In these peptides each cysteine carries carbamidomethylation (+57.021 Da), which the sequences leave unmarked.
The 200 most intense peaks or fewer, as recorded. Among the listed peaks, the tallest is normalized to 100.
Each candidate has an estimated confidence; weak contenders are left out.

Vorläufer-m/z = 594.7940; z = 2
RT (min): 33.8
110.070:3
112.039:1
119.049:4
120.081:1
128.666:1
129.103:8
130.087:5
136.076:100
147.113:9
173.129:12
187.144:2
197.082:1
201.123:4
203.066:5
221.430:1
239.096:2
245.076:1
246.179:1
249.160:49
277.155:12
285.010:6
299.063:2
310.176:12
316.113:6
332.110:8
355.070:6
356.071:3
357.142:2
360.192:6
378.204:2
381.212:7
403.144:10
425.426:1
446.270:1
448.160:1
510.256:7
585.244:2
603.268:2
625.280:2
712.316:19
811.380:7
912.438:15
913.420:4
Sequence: YLTVSDEAYK [99%]
PTMs: none
Precursor error: +2.0 ppm
Intensity explained: 87%
Precursor neutral mass: 1187.573 Da
Interpreted peaks:
129.10  y1-H2O
130.09  y1-NH3
136.08  immonium Y
147.11  y1
173.13  TV-CO internal
201.12  TV internal
203.07  SD internal
245.08  DE internal
249.16  a2
277.16  b2
310.18  y2
316.11  DEA internal
332.11  SDE internal
360.19  b3-H2O
378.20  b3
381.21  y3
403.14  SDEA internal
510.26  y4
625.28  y5
712.32  y6
811.38  y7
912.44  y8

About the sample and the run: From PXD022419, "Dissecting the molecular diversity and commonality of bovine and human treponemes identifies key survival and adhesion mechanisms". Conditions of this sample: organism: Treponema pedis; material: cell pellet. Protease for the digest: trypsin. MS used: Q Exactive.